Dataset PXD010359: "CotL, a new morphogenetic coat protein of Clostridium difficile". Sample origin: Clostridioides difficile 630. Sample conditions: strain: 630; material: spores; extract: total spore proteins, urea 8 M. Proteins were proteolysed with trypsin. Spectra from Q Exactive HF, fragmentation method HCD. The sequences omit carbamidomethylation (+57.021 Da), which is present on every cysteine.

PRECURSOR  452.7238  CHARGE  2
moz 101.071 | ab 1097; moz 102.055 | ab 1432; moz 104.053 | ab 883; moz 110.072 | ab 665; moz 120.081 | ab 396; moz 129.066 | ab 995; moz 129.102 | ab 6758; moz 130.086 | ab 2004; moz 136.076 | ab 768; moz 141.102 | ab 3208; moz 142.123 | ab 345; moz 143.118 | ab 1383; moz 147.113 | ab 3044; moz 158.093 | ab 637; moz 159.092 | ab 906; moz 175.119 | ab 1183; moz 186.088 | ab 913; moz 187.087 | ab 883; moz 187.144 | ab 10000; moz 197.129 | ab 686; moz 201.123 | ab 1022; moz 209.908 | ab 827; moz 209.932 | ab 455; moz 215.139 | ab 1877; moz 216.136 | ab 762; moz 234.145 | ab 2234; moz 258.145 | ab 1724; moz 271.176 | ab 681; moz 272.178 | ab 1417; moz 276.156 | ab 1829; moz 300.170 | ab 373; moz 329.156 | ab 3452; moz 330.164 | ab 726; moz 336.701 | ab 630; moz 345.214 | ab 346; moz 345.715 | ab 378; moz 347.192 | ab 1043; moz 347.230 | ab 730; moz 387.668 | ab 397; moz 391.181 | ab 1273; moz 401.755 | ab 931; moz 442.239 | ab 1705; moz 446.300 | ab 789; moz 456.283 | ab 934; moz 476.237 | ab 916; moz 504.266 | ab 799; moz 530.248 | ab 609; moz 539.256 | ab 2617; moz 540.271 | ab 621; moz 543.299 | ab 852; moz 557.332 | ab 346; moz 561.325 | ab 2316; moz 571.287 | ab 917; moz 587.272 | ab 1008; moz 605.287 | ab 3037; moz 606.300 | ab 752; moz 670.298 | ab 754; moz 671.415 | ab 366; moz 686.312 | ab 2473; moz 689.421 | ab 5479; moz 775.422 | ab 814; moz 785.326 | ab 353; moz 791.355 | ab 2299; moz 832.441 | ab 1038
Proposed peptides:
1. LWEEAEK, probability 99%
PTMs: none
Molecular formula: C41H61N9O14
Precursor error: -0.8 ppm
Share of listed intensity explained: 31%
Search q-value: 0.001
Protein: Uncharacterized protein (CD630_15810, Q186D6)
Protein positions: 96-102
What each peak is: y1-18 at 129.102; y1 at 147.113; y5 at 605.287; y6 at 791.355; y1-17 at 130.086; y2 at 276.156; y2-18 at 258.145; immonium E at 102.055; a2 at 272.178; y3 at 347.192; y5-18 at 587.272; y4 at 476.237; immonium W at 159.092; y3-17 at 330.164; y6-17^2 at 387.668; b2 at 300.170
Probable second peptide in the scan: RGDIEDMSNYR, charge 3, m/z 452.54; its peaks: y1 at 175.119; b3 at 329.156; b4 at 442.239; y4 at 539.256; b5 at 571.287; y5 at 670.298; b6 at 686.312; y6 at 785.326